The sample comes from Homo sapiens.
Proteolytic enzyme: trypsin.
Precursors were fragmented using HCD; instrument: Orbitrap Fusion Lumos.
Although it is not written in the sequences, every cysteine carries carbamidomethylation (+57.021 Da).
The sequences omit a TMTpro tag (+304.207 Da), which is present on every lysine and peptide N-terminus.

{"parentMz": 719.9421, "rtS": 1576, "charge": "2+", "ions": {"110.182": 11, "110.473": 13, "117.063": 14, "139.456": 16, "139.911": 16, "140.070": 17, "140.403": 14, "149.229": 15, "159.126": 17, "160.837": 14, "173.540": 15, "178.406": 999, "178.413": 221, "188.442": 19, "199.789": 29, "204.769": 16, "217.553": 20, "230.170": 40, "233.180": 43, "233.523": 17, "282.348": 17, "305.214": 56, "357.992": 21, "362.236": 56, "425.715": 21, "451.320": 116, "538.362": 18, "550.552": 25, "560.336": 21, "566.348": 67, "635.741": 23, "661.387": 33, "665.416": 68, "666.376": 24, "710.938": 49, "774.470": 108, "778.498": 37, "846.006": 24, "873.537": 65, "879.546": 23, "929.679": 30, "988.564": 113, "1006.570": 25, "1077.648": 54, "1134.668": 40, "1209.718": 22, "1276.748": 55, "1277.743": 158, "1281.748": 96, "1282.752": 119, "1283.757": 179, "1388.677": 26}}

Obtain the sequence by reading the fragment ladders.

Since the precursor at m/z 719.9421 has charge 2+, its neutral mass is 1437.870 Da.

The y series goes from the C-terminus, and its starting value is water plus a proton (19.018):
y1 451.320: +432.302 = K(+304.21)
y2 566.348: +115.028 = D
y3 665.416: +99.068 = V
y4 778.498: +113.082 = L/I
y5 879.546: +101.048 = T
y7 1077.648: +198.102 = a gap that may be P + T (this step gives no order)
The gap from the last y ion to the whole peptide (MH+) is 361.23, which corresponds to G with the terminal +304.21

Beginning at a proton (1.007), read the b ions from the N-terminus:
b1 362.236: +361.229 = G with the terminal +304.21
b3 560.336: +198.100 = a gap that may be P + T (this step gives no order)
b4 661.387: +101.051 = T
b5 774.470: +113.083 = L/I
b6 873.537: +99.067 = V
b7 988.564: +115.027 = D
Gap from the last b ion to MH+ - H2O: 432.30 = K(+304.21)

These singly charged ions give only part of the sequence: G<gap 198.100>TLVDK. L = Leu or Ile.

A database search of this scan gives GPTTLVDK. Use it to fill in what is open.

- PT: calculated 198.100, observed 198.100
Its calculated mass is 1437.869 Da, and the precursor gives 1437.870.

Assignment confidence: firm, 99%
Ions assigned: 305.21 intact tag, 362.24 b1, 451.32 y1, 560.34 b3, 566.35 y2, 661.39 b4, 665.42 y3, 710.94 parent-H2O^2, 774.47 b5, 778.50 y4, 873.54 b6, 879.55 y5, 988.56 b7, 1077.65 y7